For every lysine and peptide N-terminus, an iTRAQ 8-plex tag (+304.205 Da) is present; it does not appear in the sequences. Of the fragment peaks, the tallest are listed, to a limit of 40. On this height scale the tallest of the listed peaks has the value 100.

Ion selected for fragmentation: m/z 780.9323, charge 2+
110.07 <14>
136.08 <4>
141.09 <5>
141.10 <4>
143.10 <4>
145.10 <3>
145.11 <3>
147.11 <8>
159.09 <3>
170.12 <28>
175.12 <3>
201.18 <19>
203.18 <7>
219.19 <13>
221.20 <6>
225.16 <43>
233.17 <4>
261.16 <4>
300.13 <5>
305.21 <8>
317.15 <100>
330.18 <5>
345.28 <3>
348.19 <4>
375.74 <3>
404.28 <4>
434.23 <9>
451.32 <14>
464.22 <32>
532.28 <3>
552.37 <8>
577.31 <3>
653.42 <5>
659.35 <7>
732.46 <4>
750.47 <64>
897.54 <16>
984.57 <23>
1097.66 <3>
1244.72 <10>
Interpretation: VNVDAVGGEALGR
Assignment confidence: very low
Close rivals: none
Fragment matches:
y10-NH3²⁺ 464.22
intact tag 305.21
y7 659.35
y7²⁺ 330.18
b1 404.28
y1 175.12

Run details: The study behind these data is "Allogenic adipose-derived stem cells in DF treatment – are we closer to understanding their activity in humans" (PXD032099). The material is from Homo sapiens. Sample conditions: material: wound scraping; clinical group: neuropathic diabetic foot ulcer. Cleaved with trypsin. Measured on Q Exactive. Peaks come from MaxQuant's processed lists, in which most multiply charged fragments are given as 1+.